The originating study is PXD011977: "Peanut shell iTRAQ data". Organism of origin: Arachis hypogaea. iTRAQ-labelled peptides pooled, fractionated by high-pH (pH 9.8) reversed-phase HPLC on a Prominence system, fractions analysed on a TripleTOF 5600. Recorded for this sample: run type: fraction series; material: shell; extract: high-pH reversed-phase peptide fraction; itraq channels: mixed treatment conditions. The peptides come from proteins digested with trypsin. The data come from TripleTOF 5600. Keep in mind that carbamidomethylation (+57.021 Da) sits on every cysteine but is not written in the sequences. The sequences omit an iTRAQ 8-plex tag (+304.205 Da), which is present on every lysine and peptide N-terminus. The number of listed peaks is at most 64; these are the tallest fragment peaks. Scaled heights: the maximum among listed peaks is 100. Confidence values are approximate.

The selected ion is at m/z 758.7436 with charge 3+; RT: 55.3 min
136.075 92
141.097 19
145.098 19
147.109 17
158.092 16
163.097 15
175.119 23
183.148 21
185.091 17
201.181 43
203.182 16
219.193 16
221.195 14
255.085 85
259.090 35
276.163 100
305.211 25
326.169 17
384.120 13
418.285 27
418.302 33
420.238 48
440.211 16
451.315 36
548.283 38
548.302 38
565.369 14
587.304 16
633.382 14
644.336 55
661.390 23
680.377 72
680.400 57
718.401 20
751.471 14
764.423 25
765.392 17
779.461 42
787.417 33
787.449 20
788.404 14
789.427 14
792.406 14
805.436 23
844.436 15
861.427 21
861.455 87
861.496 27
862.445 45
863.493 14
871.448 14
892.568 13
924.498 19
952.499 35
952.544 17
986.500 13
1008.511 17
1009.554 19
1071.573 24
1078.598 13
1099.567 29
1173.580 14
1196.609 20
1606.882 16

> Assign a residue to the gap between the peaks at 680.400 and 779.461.
The residue mass of valine (V) is 99.068, which matches the gap of 99.061.

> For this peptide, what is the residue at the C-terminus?
It is arginine (R).

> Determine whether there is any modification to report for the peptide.
Yes. The peptide carries the following: deamidation on N3.

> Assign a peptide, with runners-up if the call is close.
* IFN[Deamidated]VLGEPIDNLGPVDTR: confident, 99%

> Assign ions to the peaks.
| m/z | ion |
|---|---|
| 158.092 | y1-NH3 |
| 175.119 | y1 |
| 276.163 | y2 |
| 305.211 | intact tag |
| 326.169 | internal PID |
| 418.302 | b1 |
| 440.211 | internal PIDN |
| 565.369 | b2 |
| 587.304 | y5 |
| 644.336 | y6 |
| 680.400 | b3 |
| 779.461 | b4 |
| 789.427 | y15-NH3++ |
| 871.448 | y8 |
| 986.500 | y9 |
| 1078.598 | b7 |
| 1099.567 | y10 |
| 1196.609 | y11 |

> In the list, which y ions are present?
y1, y2, y5, y6, y8, y9, y10 and y11.

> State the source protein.
H(+)-transporting two-sector ATPase (Ahy_A02g008531, A0A445EF65), residues 71 to 88 (not unique: other genes encoding it, 6).

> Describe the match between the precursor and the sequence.
Since the calculated m/z is 758.7476, the error works out to -5.3 ppm.

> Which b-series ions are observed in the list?
b1, b2, b3, b4 and b7.